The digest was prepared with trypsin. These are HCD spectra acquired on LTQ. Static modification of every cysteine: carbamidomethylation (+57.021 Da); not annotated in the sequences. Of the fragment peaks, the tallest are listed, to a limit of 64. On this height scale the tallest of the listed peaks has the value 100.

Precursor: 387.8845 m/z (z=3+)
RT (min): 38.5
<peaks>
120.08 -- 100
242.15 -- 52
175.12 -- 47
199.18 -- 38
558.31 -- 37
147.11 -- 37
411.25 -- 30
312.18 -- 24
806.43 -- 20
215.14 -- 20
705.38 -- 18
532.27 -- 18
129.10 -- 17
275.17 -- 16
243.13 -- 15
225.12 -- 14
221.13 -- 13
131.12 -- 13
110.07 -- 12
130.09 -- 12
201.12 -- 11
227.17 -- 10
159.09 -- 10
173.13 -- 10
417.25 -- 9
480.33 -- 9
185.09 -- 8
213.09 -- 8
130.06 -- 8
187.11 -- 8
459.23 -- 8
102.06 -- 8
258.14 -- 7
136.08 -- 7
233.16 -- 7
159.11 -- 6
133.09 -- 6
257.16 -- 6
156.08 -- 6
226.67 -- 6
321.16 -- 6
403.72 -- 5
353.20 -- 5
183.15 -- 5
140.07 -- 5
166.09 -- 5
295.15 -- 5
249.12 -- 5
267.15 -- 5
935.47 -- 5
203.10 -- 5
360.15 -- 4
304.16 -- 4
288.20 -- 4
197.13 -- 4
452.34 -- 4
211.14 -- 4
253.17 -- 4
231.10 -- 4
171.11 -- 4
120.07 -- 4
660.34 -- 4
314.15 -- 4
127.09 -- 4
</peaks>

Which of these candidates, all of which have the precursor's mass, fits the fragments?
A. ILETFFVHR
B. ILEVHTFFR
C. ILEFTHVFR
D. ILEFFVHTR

Final answer: A, ILETFFVHR. Count of matched b and y ions: 10 for A, 5 for B, 6 for C and 5 for D.

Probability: 0.99
Fragment matches:
120.08,imm. F
175.12,y1
199.18,a2
558.31,y4
411.25,y3
312.18,y2
806.43,y6
215.14,int. LE-CO
705.38,y5
243.13,int. LE
225.12,int. LE-H2O
221.13,int. TF-CO
110.07,imm. H
227.17,b2
213.09,int. ET-H2O
459.23,y7-H2O++
102.06,imm. E
403.72,y6++
353.20,y5++
295.15,y2-NH3
249.12,int. TF
935.47,y7
203.10,int. ET-CO
231.10,int. ET